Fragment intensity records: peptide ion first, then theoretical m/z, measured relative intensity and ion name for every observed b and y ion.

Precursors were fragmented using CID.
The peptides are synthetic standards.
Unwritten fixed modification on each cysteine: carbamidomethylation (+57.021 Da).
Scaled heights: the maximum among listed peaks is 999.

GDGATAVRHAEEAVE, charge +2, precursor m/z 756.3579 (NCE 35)
230.077: 1 <b3>
247.129: 6 <y2>
301.114: 3 <b4>
318.166: 3 <y3>
364.688: 1 <b8++>
402.162: 4 <b5>
433.217: 5 <b9++>
447.209: 16 <y4>
468.736: 15 <b10++>
473.199: 5 <b6>
520.262: 3 <y9++>
533.257: 68 <b11++>
555.781: 5 <y10++>
572.267: 6 <b7>
576.251: 6 <y5>
597.779: 253 <b12++>
606.304: 6 <y11++>
633.297: 999 <b13++>
641.823: 2 <y12++>
647.288: 13 <y6>
670.334: 128 <y13++>
682.831: 832 <b14++>
728.369: 36 <b8>
784.347: 20 <y7>
865.427: 40 <b9>
936.465: 57 <b10>
940.448: 50 <y8>
1039.517: 25 <y9>
1065.507: 46 <b11>
1110.554: 17 <y10>
1194.550: 16 <b12>
1211.601: 11 <y11>
1265.587: 21 <b13>
1282.639: 1 <y12>
1339.660: 1 <y13>
1364.655: 2 <b14>

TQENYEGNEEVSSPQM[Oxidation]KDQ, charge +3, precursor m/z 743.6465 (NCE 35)
230.114: 85 <b2>
262.103: 52 <y2>
269.121: 17 <y4++>
333.150: 12 <y5++>
359.156: 69 <b3>
381.676: 302 <y6++>
390.198: 157 <y3>
425.192: 330 <y7++>
468.708: 347 <y8++>
473.199: 87 <b4>
518.242: 132 <y9++>
537.234: 213 <y4>
636.262: 410 <b5>
647.285: 999 <y11++>
665.292: 155 <y5>
704.306: 79 <y12++>
732.817: 420 <y13++>
762.345: 703 <y6>
765.305: 279 <b6>
822.326: 40 <b7>
849.377: 413 <y7>
878.870: 107 <y15++>
935.892: 86 <y16++>
936.369: 600 <b8>
936.409: 600 <y8>
984.418: 174 <b17++>
1000.413: 238 <y17++>
1035.478: 103 <y9>
1065.412: 134 <b9>
1164.520: 19 <y10>
1194.455: 466 <b10>
1293.523: 247 <b11>
1293.563: 247 <y11>
1380.555: 194 <b12>
1407.606: 5 <y12>
1467.587: 155 <b13>
1692.698: 11 <b15>

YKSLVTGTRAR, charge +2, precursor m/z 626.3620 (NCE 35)
175.119: 15 <y1>
246.156: 127 <y2>
292.166: 365 <b2>
296.179: 6 <b5++>
331.191: 57 <y6++>
375.213: 32 <b7++>
379.198: 144 <b3>
380.725: 97 <y7++>
402.257: 42 <y3>
437.267: 212 <y8++>
480.783: 999 <y9++>
492.282: 164 <b4>
503.305: 167 <y4>
503.788: 167 <b9++>
539.306: 92 <b10++>
544.830: 341 <y10++>
560.326: 401 <y5>
591.350: 362 <b5>
661.374: 724 <y6>
692.398: 150 <b6>
749.419: 121 <b7>
760.442: 431 <y7>
850.467: 43 <b8>
873.526: 189 <y8>
960.559: 496 <y9>
1006.568: 262 <b9>
1077.605: 405 <b10>
1088.653: 19 <y10>

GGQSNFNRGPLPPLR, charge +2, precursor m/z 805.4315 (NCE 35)
243.109: 7 <b3>
288.203: 8 <y2>
330.141: 16 <b4>
375.237: 10 <y7++>
385.256: 65 <y3>
431.202: 7 <b8++>
444.184: 16 <b5>
453.288: 26 <y8++>
482.309: 747 <y4>
508.239: 8 <b10++>
510.309: 32 <y9++>
564.781: 10 <b11++>
583.843: 78 <y10++>
591.252: 51 <b6>
595.393: 24 <y5>
613.307: 33 <b12++>
640.865: 64 <y11++>
661.834: 49 <b13++>
684.381: 68 <y12++>
692.445: 248 <y6>
705.295: 41 <b7>
718.376: 52 <b14++>
748.410: 73 <y13++>
749.467: 676 <y7>
776.921: 75 <y14++>
861.396: 306 <b8>
905.568: 16 <y8>
918.418: 93 <b9>
1015.470: 23 <b10>
1019.611: 14 <y9>
1128.554: 999 <b11>
1166.679: 16 <y10>
1225.607: 48 <b12>
1280.722: 8 <y11>
1322.660: 5 <b13>
1367.754: 11 <y12>
1435.744: 290 <b14>

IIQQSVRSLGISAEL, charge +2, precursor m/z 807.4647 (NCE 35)
261.145: 41 <y2>
332.182: 17 <y3>
355.234: 13 <b3>
413.251: 3 <b7++>
419.214: 239 <y4>
473.272: 3 <y9++>
483.293: 8 <b4>
513.309: 14 <b9++>
522.806: 3 <y10++>
532.298: 53 <y5>
541.819: 30 <b10++>
570.325: 20 <b5>
589.319: 131 <y6>
598.362: 123 <b11++>
630.351: 5 <y12++>
641.878: 41 <b12++>
669.393: 78 <b6>
677.396: 54 <b13++>
694.381: 65 <y13++>
702.403: 30 <y7>
741.917: 316 <b14++>
750.923: 31 <y14++>
789.435: 150 <y8>
825.494: 65 <b7>
912.526: 49 <b8>
945.536: 62 <y9>
1025.610: 325 <b9>
1044.605: 23 <y10>
1082.632: 127 <b10>
1131.637: 34 <y11>
1195.716: 999 <b11>
1259.695: 17 <y12>
1282.748: 70 <b12>
1353.785: 69 <b13>
1387.754: 9 <y13>
1482.828: 1 <b14>

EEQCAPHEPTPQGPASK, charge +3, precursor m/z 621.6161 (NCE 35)
201.621: 4 <y4++>
230.132: 2 <y5++>
234.145: 10 <y2>
259.092: 20 <b2>
305.182: 2 <y3>
342.687: 484 <y7++>
387.151: 21 <b3>
393.211: 3 <y8++>
402.235: 19 <y4>
426.669: 1 <b7++>
441.738: 48 <y9++>
459.256: 114 <y5>
491.190: 25 <b8++>
506.259: 10 <y10++>
539.717: 3 <b9++>
547.182: 7 <b4>
574.788: 248 <y11++>
587.315: 30 <y6>
623.315: 1 <y12++>
638.767: 3 <b11++>
658.833: 999 <y13++>
684.367: 459 <y7>
702.796: 3 <b12++>
715.272: 9 <b6>
731.307: 28 <b13++>
738.849: 841 <y14++>
785.415: 30 <y8>
815.352: 1 <b15++>
852.331: 2 <b7>
867.399: 6 <y16++>
882.468: 302 <y9>
981.373: 3 <b8>
1011.511: 72 <y10>
1148.569: 4 <y11>
1179.474: 6 <b10>
1245.622: 1 <y12>

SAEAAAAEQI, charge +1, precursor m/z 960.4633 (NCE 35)
288.119: 4 <b3>
359.156: 19 <b4>
389.203: 8 <y3>
430.193: 54 <b5>
460.240: 25 <y4>
501.230: 203 <b6>
531.277: 89 <y5>
572.267: 410 <b7>
602.314: 80 <y6>
673.352: 123 <y7>
701.310: 965 <b8>
802.394: 65 <y8>
829.369: 999 <b9>
873.431: 2 <y9>